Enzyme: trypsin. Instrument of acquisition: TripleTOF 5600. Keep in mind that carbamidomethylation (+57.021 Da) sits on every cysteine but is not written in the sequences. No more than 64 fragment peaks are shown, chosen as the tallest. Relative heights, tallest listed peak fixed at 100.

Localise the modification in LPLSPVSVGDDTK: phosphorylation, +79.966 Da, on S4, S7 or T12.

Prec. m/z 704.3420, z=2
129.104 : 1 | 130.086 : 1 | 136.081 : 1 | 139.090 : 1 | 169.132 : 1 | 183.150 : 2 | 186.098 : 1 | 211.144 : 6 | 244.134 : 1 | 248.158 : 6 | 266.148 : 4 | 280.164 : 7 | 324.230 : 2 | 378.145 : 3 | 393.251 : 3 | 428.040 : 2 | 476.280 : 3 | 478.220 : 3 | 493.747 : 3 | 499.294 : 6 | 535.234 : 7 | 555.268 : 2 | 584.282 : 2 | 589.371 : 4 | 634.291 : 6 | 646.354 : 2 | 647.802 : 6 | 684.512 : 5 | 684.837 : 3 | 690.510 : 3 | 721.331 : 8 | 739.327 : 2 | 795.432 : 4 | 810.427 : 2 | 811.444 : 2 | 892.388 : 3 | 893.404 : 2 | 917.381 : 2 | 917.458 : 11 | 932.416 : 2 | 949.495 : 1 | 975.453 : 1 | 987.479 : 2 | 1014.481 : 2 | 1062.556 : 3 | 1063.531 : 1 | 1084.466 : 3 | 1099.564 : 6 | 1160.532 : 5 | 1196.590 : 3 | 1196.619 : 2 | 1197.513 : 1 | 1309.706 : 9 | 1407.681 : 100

So it is S4: LPLS(ph)PVSVGDDTK. Checked against y(7) at 721.331 and y(9) at 917.458: S4 fits, no fit for S7. Modification at S4 explains y(5) at 535.234, y(7) at 721.331 and y(9) at 917.458; modification at T12 does not.

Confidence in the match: confident, 99%
Marked peaks:
y(2)	248.158
y(4)	478.220
y(5)	535.234
y(7)	721.331
y(9)	917.458
y(10)	1084.466
y(12)^2+	647.802
b(2)	211.144
b(3)	324.230
b(11)	1160.532
y(1)-NH3	130.086
y(10)-H3PO4^2+	493.747
y(11)-H3PO4	1099.564
y(12)-H3PO4	1196.619
b(4)-H3PO4	393.251
b(6)-H3PO4	589.371
b(11)-H3PO4	1062.556
a(2)	183.150
precursor	1407.681
internal PLS(ph)	378.145